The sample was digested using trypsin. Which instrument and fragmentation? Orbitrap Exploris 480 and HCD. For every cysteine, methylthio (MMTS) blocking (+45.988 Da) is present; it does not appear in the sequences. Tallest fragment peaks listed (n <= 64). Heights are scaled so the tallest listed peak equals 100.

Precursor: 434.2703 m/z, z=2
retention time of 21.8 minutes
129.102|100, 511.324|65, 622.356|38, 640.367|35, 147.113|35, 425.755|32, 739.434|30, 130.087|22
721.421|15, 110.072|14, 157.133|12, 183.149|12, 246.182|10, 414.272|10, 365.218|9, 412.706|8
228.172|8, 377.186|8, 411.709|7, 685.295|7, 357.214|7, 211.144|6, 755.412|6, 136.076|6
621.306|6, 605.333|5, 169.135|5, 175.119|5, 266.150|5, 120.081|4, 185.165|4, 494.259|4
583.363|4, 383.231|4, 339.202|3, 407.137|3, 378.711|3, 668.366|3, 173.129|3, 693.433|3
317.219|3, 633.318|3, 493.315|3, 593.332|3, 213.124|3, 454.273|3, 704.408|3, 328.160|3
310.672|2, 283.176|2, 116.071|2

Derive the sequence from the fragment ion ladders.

For precursor m/z 434.2703 and charge 2+: neutral mass 866.526 Da.

Reading from the C-terminal end, the y series starts at water plus a proton (19.018):
y1 147.113: +128.095 = K
y2 246.182: +99.069 = V
y3 317.219: +71.037 = A
y4 414.272: +97.053 = P
y5 511.324: +97.052 = P
y6 640.367: +129.043 = E
y7 739.434: +99.067 = V
From the end of the y ladder to the whole peptide (MH+): 128.10 = K

b ions, from the N-terminus, starting at a proton (1.007):
b2 228.172: +227.165 = a gap consistent with K + V
b3 357.214: +129.042 = E
b 622.356: +265.142 = a gap consistent with H + K
b 721.421: +99.065 = V
Subtract the last b ion from the whole peptide (MH+, less water): 128.10 = K

The match is the peptide KVEPPAVK. Its calculated mass is 866.523 Da.

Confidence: 99%
Ion assignments: 129.102 (y1-H2O); 130.087 (y1-NH3); 147.113 (y1); 211.144 (b2-NH3); 228.172 (b2); 246.182 (y2); 266.150 (internal-PPA); 317.219 (y3); 339.202 (b3-H2O); 357.214 (b3); 365.218 (internal-PPAV); 414.272 (y4); 425.755 (p-NH3++); 511.324 (y5); 605.333 (b6-NH3); 622.356 (b6); 640.367 (y6); 693.433 (a7); 721.421 (b7); 739.434 (y7)